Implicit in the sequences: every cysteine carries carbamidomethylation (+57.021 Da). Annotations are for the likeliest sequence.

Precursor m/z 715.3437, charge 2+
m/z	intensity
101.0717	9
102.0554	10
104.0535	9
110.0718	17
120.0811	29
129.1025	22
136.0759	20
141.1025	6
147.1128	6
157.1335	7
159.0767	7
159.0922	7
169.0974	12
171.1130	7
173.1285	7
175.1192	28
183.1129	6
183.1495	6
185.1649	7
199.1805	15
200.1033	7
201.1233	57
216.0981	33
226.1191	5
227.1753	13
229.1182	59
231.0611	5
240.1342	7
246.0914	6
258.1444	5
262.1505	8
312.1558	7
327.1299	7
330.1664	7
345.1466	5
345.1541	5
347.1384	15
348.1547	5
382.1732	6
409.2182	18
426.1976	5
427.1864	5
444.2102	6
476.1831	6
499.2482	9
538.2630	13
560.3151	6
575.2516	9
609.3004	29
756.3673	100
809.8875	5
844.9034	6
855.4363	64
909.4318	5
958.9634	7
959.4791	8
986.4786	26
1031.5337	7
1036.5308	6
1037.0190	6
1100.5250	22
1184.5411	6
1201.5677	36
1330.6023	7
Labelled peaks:
- y(1) +R, 175.1192
- y(2) +S, 262.1505
- y(3) +F, 409.2182
- y(4) +E, 538.2630
- y(5) +A, 609.3004
- y(6) +F, 756.3673
- y(7) +V, 855.4363
- y(8) +M, 986.4786
- y(9) +N, 1100.5250
- y(10) +T, 1201.5677
- y(11) +E, 1330.6023
- b(2) +VE, 229.1182
- b(3) +T, 330.1664
- b(4) +N, 444.2102
- b(5) +M, 575.2516
- y(10)-NH3, 1184.5411
- b(3)-H2O, 312.1558
- b(4)-H2O, 426.1976
- b(4)-NH3, 427.1864
- a(2), 201.1233
- TN internal, 216.0981
- NM internal, 246.0914
- TNM internal, 347.1384
- FAE internal, 348.1547
- ETNM internal, 476.1831
- immonium E, 102.0554
- immonium M, 104.0535
- immonium F, 120.0811
Best match: VETNMVFAEFSR
Conf.: almost certain
Mods: none | Precursor error: +1.5 ppm | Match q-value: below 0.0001 | Protein: L-allo-threonine aldolase (MXAN_1432, Q1DCD4) | Protein positions: 280-291 | Order not fixed by the main ion series: none

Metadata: The sample analysed here came from Myxococcus xanthus DK 1622. Cleavage enzyme: trypsin. Acquisition instrument: Q Exactive.